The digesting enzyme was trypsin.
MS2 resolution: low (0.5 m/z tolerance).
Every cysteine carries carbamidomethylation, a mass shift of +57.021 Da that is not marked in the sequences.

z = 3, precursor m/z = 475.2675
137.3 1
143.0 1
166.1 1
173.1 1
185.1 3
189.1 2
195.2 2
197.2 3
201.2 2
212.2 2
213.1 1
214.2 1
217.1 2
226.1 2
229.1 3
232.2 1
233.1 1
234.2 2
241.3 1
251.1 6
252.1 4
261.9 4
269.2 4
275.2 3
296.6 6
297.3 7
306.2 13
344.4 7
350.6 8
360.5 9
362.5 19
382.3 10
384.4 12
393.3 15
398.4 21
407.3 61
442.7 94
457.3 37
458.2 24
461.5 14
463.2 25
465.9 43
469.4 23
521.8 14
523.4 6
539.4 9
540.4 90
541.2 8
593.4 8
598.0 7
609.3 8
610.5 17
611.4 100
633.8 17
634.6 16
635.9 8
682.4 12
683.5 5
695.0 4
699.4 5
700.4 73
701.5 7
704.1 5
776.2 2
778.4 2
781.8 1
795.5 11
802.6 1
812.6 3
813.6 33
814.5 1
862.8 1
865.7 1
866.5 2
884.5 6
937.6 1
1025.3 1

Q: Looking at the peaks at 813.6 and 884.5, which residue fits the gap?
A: Here the gap is 70.9, a match for alanine (A) with its residue mass of 71.0.

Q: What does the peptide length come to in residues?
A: 13 residues long.

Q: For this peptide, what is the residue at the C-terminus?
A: It is lysine (K).

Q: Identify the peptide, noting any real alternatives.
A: QTLVEEIAASINK(+8) [very strong, 99%]

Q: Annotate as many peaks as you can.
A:
* 269.2 = y2+
* 382.3 = y3+
* 469.4 = y4+
* 540.4 = y5+
* 611.4 = y6+
* 306.2 = y6++
* 362.5 = y7++
* 598.0 = y11++
* 700.4 = b6+
* 350.6 = b6++
* 813.6 = b7+
* 407.3 = b7++
* 884.5 = b8+
* 442.7 = b8++
* 521.8 = b10++
* 523.4 = y5-NH3+
* 593.4 = y6-H2O+
* 297.3 = y6-H2O++
* 682.4 = b6-H2O+
* 795.5 = b7-H2O+
* 398.4 = b7-H2O++
* 541.2 = y5+ iso1
* 683.5 = b6-H2O+ iso1
* 701.5 = b6+ iso1
* 814.5 = b7+ iso1

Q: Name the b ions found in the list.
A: b6, b7, b8 and b10.

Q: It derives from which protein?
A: Arginine--tRNA ligase (argS, A6QER9), residues 9 to 21.

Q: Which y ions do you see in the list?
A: y2, y3, y4, y5, y6, y7 and y11.